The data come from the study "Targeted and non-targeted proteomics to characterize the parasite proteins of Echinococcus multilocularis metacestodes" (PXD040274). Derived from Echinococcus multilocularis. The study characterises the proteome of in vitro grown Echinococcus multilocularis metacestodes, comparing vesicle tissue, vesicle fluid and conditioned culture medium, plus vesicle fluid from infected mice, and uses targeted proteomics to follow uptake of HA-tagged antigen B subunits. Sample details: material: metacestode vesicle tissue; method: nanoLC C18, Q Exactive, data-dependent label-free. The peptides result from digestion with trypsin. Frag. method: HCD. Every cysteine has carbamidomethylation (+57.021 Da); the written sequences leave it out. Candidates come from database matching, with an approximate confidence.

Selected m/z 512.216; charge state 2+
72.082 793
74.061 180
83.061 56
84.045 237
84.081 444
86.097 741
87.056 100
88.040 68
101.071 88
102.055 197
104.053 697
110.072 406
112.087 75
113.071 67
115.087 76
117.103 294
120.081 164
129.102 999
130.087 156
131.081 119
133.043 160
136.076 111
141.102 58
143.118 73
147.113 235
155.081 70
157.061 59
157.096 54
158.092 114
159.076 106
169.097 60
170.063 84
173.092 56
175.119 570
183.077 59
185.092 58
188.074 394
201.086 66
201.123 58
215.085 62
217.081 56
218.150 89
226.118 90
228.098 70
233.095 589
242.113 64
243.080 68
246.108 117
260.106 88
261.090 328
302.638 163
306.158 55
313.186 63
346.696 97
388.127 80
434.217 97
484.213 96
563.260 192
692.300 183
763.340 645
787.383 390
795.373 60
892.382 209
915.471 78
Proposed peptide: MEAEEQMR (99%)
PTMs: none
Chemical formula: C39H66N12O16S2
Calculated monoisotopic mass: 1022.4161 Da
Explained intensity: 35%
Backbone bonds with an ion: 7 of 7
Protein: Suppressor of hairy wing (EmuJ_000395300, A0A068XWN1)
Protein positions: 781-788
Taxon: Echinococcus multilocularis
Residues whose order the peaks leave open: none
Fragment ions: {"immonium E-H2O": 84.05, "immonium Q": 101.07, "immonium E": 102.06, "immonium M": 104.05, "immonium R-NH3": 112.09, "y(1)-NH3": 158.09, "y(1)": 175.12, "a(2)": 233.10, "b(2)-H2O": 243.08, "b(2)": 261.09, "y(2)": 306.16, "y(3)": 434.22, "y(4)": 563.26, "y(5)": 692.30, "y(6)": 763.34, "y(7)": 892.38}